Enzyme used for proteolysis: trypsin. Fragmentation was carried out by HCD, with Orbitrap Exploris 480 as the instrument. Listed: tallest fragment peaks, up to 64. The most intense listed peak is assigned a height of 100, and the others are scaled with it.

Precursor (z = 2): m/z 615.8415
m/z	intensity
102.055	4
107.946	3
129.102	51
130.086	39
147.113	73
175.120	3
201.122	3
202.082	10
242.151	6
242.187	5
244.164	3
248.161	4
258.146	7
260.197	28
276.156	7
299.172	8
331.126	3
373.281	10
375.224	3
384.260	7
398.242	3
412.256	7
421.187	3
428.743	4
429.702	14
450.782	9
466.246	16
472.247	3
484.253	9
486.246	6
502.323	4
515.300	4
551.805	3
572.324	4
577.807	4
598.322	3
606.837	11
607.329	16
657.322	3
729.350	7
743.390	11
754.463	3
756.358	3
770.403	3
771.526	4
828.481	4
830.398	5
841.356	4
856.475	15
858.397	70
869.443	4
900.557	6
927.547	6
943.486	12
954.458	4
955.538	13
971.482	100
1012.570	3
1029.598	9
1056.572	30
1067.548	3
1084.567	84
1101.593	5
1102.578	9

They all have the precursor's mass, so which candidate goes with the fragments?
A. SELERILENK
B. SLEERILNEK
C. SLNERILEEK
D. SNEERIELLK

SNEERIELLK, choice D.

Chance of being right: 98%
Labelled peaks:
m/z 102.055: E immonium
m/z 129.102: y_1-H2O
m/z 130.086: y_1-NH3
m/z 147.113: y_1
m/z 202.082: b_2
m/z 242.187: y_2-H2O
m/z 260.197: y_2
m/z 331.126: b_3
m/z 373.281: y_3
m/z 421.187: b_7-NH3 2+
m/z 429.702: b_7 2+
m/z 450.782: y_7 2+
m/z 486.246: b_8 2+
m/z 502.323: y_4
m/z 515.300: y_8 2+
m/z 572.324: y_9 2+
m/z 606.837: precursor-H2O 2+
m/z 607.329: precursor-NH3 2+
m/z 729.350: b_6
m/z 830.398: a_7
m/z 858.397: b_7
m/z 900.557: y_7
m/z 943.486: a_8
m/z 954.458: b_8-NH3
m/z 971.482: b_8
m/z 1012.570: y_8-NH3
m/z 1029.598: y_8
m/z 1056.572: a_9
m/z 1067.548: b_9-NH3
m/z 1084.567: b_9